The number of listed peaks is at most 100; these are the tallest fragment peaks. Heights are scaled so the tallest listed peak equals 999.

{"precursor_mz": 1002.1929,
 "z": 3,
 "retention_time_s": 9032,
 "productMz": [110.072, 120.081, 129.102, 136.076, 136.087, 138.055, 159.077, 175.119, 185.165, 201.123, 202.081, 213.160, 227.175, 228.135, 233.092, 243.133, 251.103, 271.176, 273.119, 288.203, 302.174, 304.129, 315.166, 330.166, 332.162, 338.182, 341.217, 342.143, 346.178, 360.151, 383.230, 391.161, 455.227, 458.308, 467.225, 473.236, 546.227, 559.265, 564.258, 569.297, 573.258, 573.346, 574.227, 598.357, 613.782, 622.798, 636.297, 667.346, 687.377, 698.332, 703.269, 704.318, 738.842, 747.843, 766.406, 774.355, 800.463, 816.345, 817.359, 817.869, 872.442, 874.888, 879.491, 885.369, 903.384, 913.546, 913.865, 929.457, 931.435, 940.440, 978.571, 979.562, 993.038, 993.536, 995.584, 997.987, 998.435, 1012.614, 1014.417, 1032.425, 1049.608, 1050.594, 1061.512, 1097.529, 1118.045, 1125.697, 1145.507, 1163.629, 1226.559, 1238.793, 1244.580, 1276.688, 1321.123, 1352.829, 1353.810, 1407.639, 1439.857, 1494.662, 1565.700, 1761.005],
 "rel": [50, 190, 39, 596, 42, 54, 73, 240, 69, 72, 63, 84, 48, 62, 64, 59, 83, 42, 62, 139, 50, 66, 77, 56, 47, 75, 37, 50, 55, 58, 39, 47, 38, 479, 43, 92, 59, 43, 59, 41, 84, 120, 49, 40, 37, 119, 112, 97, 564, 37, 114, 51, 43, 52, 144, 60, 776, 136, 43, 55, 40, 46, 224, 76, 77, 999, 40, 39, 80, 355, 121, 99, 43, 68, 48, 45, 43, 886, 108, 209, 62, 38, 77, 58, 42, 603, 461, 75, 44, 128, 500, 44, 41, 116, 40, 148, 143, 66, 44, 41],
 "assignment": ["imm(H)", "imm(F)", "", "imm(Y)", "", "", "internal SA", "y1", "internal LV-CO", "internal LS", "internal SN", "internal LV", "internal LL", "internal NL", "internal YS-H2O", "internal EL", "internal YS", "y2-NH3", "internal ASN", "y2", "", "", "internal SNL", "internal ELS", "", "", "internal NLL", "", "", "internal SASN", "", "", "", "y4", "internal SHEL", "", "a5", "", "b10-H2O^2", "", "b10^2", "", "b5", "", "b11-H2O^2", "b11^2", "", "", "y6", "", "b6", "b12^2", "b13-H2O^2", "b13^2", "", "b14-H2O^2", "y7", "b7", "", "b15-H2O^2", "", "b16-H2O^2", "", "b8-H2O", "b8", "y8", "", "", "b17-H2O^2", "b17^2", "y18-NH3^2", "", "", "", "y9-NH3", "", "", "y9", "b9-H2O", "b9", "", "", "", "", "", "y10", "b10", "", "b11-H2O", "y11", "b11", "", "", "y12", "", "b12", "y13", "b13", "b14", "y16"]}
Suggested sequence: FSDSHELSELVYSASNLLVLLNDGILR, 99%
Formula: C134H214N34O44
Theoretical neutral mass: 3003.5553 Da
Share of listed intensity explained: 81%
Backbone bonds with an ion: 20 of 26
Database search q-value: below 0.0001
Protein match: Peroxisomal membrane protein PEX16 (Pex16, Q91XC9)
Location: 40-66
Species: Mus musculus
Precursor neutral mass: 3003.557 Da
Order not shown by the fragments: F1-H5, N22-D23, G24-I25

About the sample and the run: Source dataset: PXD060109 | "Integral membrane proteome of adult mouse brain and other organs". The sample analysed here came from Mus musculus. Experimental condition: genotype: wild type; material: kidney; extract: integral membrane fraction (carbonate-extracted); time: adult. Enzyme used for proteolysis: trypsin.